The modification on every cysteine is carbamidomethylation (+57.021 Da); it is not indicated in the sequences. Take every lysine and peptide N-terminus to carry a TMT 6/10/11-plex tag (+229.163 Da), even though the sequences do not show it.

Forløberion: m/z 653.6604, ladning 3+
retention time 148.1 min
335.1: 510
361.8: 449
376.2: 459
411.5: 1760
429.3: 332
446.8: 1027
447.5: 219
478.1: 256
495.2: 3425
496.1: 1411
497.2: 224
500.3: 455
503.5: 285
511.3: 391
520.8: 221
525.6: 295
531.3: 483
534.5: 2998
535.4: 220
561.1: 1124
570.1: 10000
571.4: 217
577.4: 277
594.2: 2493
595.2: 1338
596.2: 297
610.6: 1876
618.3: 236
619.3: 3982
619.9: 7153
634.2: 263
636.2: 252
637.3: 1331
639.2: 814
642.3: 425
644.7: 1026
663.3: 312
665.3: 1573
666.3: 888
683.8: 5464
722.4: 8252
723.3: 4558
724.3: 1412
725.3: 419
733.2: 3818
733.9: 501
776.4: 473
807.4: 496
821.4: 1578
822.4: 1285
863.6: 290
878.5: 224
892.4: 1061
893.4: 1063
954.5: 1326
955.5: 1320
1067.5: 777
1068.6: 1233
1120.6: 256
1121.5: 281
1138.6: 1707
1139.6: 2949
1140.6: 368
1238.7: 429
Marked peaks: y2 335.1; y6^2+ 361.8; y7^2+ 411.5; y8^2+ 446.8; y3-17 478.1; y3 495.2; y3 isotope 496.1; y9^2+ 503.5; b7^2+ 534.5; y10^2+ or b8-18^2+ 561.1; b8^2+ 570.1; b3 577.4; y4 594.2; b9-18^2+ 610.6; y11^2+ 618.3; b9^2+ 619.3; y5 665.3; y5 isotope 666.3; b11^2+ 683.8; y6 722.4; y6 isotope 723.3; b12^2+ 733.2; y7 821.4; y8 892.4; b6 954.5; b7 1067.5; b8 1138.6
Peptide matches:
1) LAYFN[+0.9840]DIAVGAVCCR (95%)
Calculated mass: 1957.9593 Da
Error: +0.0 ppm
Explained intensity: 68%
Protein match: N-alpha-acetyltransferase 50 (NAA50, Q9GZZ1)
Species: Homo sapiens
Observed mass: 1957.959 Da

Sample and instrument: Sample organism: Homo sapiens. Recorded for this sample: run type: fraction series; strain: Jurkat; material: cells; health: T-cell acute lymphoblastic leukemia cell line; time: 4 hours; tmt channels: vehicle (DMSO) x3, ALV1 1 µM, ALV2 1 µM; fraction: 3. The protein sample was treated with trypsin for digestion. Precursors were fragmented using CID; instrument: Orbitrap Fusion Lumos. The fragment scans are low resolution (about ±0.5 m/z).